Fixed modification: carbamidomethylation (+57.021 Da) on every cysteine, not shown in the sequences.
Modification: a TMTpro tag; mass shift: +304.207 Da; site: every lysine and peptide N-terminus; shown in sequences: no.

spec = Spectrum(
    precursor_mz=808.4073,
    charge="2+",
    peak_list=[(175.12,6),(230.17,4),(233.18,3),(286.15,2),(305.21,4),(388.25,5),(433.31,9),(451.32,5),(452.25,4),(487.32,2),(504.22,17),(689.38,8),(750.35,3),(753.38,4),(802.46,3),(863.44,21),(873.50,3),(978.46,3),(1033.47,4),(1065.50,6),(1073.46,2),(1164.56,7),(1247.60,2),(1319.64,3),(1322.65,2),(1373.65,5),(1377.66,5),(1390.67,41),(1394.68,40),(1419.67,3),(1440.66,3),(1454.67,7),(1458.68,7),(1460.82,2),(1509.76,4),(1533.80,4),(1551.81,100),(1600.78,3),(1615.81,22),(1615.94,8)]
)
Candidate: M[Oxidation]VSDIASAW[Dioxidation]QR (0.90)
Formula: C62[13C]7H111N17[15N]2O23S | Theoretical neutral mass: 1614.7996 Da | Precursor error: +0.2 ppm | Explained intensity: 30% | From protein: Alpha-actinin-2 (LOC103049266, A0A9F2WJN7)
What each peak is:
175.12,y1
286.15,y2-NH3
305.21,whole tag
452.25,b1
487.32,b2-CH4SO
504.22,y3-NH3
689.38,b4-CH4SO
750.35,y6
753.38,b4
802.46,b5-CH4SO
863.44,y7
873.50,b6-CH4SO
978.46,y8
1065.50,y9
1164.56,y10
1615.81,p

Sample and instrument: Sample origin: Python bivittatus. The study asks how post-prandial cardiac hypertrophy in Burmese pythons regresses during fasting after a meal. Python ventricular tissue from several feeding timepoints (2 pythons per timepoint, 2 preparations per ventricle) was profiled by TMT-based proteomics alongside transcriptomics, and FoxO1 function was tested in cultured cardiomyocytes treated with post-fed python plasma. The sample: material: heart ventricle tissue; mixed: pooled feeding timepoints (TMT multiplex). Protease used: trypsin. These spectra were measured on Q Exactive HF-X. Charge deconvolution was applied to those fragments whose charge was readable.